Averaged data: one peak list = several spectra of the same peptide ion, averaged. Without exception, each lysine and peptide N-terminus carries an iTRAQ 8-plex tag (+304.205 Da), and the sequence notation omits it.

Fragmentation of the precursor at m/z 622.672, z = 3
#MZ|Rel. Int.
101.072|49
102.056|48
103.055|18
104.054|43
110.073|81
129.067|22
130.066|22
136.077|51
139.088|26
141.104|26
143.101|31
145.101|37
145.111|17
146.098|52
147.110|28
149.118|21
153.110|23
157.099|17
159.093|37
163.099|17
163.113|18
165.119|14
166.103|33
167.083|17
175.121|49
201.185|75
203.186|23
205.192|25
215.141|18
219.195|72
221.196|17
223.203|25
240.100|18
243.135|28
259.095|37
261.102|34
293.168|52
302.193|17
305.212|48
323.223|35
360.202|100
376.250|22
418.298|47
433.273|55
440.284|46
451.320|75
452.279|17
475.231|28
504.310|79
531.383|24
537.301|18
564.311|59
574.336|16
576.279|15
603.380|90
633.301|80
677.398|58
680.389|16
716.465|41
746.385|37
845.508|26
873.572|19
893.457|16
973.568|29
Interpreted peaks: 175.121 y1 +R, 360.202 y3 +GQ, 475.231 y4 +N(deam), 576.279 y5 +T, 633.301 y6 +G, 746.385 y7 +L, 893.457 y8 +F, 433.273 b1 +Q, 504.310 b2 +A, 603.380 b3 +V, 716.465 b4 +L, 845.508 b5 +E, 973.568 b6 +Q, 101.072 imm Q, 102.056 imm E, 305.212 tag ion
Sequence: QAVLEQFLGTN(deam)GQR
Certainty: confident
Monoisotopic mass: 1864.9950 Da | Explained intensity: 34% | Bonds covered: 12 of 13 | Source protein: Pantothenate kinase (coaA, P0A6I3) | Location: 73-86 | Taxon: Escherichia coli | Order not fixed by the main ion series: G12-Q13

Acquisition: The origin of the sample is Escherichia coli. The data were collected using HCD fragmentation.